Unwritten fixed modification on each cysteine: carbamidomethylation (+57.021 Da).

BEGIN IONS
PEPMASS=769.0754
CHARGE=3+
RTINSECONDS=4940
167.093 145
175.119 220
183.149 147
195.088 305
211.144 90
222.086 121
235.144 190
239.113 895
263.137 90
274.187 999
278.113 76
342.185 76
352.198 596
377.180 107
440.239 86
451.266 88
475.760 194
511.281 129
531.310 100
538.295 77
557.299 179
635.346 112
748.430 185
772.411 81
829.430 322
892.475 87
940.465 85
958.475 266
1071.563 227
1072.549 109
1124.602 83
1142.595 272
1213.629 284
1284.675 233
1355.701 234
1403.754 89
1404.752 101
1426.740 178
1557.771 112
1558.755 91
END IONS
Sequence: THLVSPIMAAAAALEGHFVDVR
ID confidence: 99%
Modified residues: none
Chemical formula: C103H165N29O29S
Calculated mass: 2304.2049 Da
Precursor error: -0.2 ppm
Share of listed intensity explained: 82%
Cleavages seen: 17 of 21
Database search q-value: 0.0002
Residues whose order the peaks leave open: T1-H2, H17-D20
Fragment matches:
| m/z | ion |
|---|---|
| 167.093 | int. GH-CO |
| 175.119 | y(1) |
| 183.149 | int. PI-CO |
| 195.088 | int. GH |
| 211.144 | int. PI |
| 239.113 | b(2) |
| 274.187 | y(2) |
| 342.185 | int. PIM |
| 352.198 | b(3) |
| 440.239 | b(8) 2+ |
| 451.266 | b(4) |
| 475.760 | b(9) 2+ |
| 511.281 | b(10) 2+ |
| 538.295 | b(5) |
| 635.346 | b(6) |
| 748.430 | b(7) |
| 772.411 | y(6) |
| 829.430 | y(7) |
| 940.465 | y(8)-H2O |
| 958.475 | y(8) |
| 1071.563 | y(9) |
| 1142.595 | y(10) |
| 1213.629 | y(11) |
| 1284.675 | y(12) |
| 1355.701 | y(13) |
| 1426.740 | y(14) |
| 1557.771 | y(15) |

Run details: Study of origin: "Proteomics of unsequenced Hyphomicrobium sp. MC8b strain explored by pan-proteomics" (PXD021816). Sample origin: Hyphomicrobium sp. MC8b. Sample details: strain: MC8b; material: cells; medium: mineral minimal medium; time: exponential phase; genome: PRJEB40967. Proteins were proteolysed with trypsin. The instrument in this experiment was Q Exactive HF.